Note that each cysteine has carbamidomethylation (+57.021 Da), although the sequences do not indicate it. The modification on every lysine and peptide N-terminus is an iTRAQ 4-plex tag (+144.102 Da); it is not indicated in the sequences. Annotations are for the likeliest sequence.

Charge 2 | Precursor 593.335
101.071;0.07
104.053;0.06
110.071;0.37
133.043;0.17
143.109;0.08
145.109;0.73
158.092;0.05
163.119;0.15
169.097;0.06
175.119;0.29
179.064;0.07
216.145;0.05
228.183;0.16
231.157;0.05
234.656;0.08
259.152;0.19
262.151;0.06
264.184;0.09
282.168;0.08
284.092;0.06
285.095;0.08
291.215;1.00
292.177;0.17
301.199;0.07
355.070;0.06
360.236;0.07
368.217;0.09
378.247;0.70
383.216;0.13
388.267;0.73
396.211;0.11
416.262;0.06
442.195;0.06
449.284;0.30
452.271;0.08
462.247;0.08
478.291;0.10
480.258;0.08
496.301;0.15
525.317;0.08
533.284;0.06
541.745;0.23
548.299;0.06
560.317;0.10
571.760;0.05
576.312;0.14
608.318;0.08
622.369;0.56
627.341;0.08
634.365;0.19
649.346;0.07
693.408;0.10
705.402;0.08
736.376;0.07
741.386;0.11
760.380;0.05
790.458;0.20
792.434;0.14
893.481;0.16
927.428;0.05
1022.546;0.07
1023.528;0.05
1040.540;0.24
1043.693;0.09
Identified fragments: 110.071 Imm-H, 145.109 intact tag, 231.157 a1, 259.152 b1, 291.215 y1, 360.236 y2-H2O, 368.217 a2, 378.247 y2, 396.211 b2, 525.317 y3, 622.369 y4, 693.408 y5, 790.458 y6
Candidate sequences:
- NHPAPFSK, probability 0.98
Elemental formula: C49[13C]6H84N14[15N]2O13
Species: Mus musculus
Neutral mass: 1184.655 Da
Order not shown by the fragments: none
Another precursor seems to contribute: FTSAGQASK, 2+, precursor 592.83. Ions: 449.284 y3, 480.258 b3, 608.318 b5, 634.365 y5, 705.402 y6, 736.376 b6, 792.434 y7, 893.481 y8

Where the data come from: The sample was prepared from Mus musculus. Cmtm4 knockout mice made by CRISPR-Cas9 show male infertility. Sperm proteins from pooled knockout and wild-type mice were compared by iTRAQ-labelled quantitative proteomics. Conditions of this sample: material: sperm; itraq mix: Cmtm4 knockout and wild type. Protein digestion was performed with trypsin. MS used: Q Exactive.